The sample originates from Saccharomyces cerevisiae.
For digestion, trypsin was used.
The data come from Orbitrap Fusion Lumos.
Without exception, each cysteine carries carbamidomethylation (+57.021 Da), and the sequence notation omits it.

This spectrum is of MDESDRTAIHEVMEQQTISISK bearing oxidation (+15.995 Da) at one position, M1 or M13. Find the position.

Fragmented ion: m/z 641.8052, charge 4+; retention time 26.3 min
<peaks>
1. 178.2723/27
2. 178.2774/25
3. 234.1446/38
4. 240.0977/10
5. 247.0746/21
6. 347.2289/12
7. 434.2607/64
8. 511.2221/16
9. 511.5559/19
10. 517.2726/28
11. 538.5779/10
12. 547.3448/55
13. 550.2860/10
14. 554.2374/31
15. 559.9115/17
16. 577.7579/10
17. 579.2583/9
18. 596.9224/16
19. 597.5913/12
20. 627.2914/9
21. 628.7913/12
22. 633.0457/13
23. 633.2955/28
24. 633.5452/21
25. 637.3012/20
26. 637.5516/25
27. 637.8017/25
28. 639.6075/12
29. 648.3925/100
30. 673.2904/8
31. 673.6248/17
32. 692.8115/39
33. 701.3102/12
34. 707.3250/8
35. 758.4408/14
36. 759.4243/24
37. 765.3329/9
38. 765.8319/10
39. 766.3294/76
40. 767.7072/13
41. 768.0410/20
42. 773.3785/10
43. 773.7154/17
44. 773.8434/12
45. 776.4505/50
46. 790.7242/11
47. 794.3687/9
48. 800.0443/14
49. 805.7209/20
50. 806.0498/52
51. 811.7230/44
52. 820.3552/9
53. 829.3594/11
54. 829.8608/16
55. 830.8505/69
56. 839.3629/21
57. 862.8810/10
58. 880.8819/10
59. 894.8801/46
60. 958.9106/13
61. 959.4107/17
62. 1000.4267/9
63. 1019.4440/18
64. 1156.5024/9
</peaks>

Agreement with b2+ at 247.0746, b12++ at 692.8115 and y21+++ at 811.7230 is found for M13 but not for M1. Assigned site M13: MDESDRTAIHEVM[+15.9949]EQQTISISK.

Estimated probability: 99%
Ion assignments:
m/z 234.1446: y2+
m/z 247.0746: b2+
m/z 347.2289: y3+
m/z 434.2607: y4+
m/z 511.2221: b13+++
m/z 511.5559: b13+++ isotope
m/z 547.3448: y5+
m/z 554.2374: b14+++
m/z 596.9224: b15+++
m/z 637.3012: prec-H2O++++
m/z 637.5516: prec-NH3++++
m/z 637.8017: prec-NH3++++ isotope
m/z 639.6075: b16+++
m/z 648.3925: y6+
m/z 673.2904: b17+++
m/z 673.6248: b17+++ isotope
m/z 692.8115: b12++
m/z 758.4408: y7-H2O+
m/z 759.4243: y7-NH3+
m/z 766.3294: b13++
m/z 773.3785: y13++
m/z 776.4505: y7+
m/z 811.7230: y21+++
m/z 830.8505: b14++
m/z 894.8801: b15++
m/z 958.9106: b16++
m/z 959.4107: b16++ isotope
m/z 1000.4267: b17-H2O++
m/z 1019.4440: b9+
m/z 1156.5024: b10+